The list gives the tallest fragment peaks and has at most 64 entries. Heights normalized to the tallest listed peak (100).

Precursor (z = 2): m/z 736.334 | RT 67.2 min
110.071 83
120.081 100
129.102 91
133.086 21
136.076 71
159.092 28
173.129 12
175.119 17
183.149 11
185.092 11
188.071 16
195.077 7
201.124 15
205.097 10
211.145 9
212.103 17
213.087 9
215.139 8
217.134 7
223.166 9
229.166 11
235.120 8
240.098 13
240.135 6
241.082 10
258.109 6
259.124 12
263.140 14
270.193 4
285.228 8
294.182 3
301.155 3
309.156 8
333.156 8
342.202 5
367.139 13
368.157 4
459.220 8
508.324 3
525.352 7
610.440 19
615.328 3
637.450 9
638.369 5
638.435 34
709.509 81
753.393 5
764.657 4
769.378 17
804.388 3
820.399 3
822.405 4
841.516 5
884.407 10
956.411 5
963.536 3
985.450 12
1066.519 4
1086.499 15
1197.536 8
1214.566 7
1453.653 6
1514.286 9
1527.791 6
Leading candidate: QEQTTDNRFFW, probability 0.99
Elemental formula: C66H90N18O21 | Calculated mass: 1470.6528 Da | Share of listed intensity explained: 25% | Cleavages seen: 6 of 10 | Protein: Synaptojanin-1 (SYNJ1, O43426) | Location: 150-160 | Taxon: Homo sapiens | Stretches of unproven order: Q1-E2, N7-F10
Identified fragments: immonium F 120.081, immonium W 159.092, y1 205.097, b2-18 240.098, b2-17 241.082, b2 258.109, b3-18 368.157, y5 769.378, y6 884.407, b8-17 956.411, y7 985.450, y8 1086.499, y9-17 1197.536, y9 1214.566

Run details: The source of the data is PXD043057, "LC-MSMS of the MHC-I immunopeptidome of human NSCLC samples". Species sampled: Homo sapiens. Sample conditions: material: lung tumor tissue; clinical group: non-small cell lung carcinoma; extract: MHC class I immunoprecipitation (W6/32), eluted peptides. These are peptides measured without any protease digest. Instrument of acquisition: orbitrap.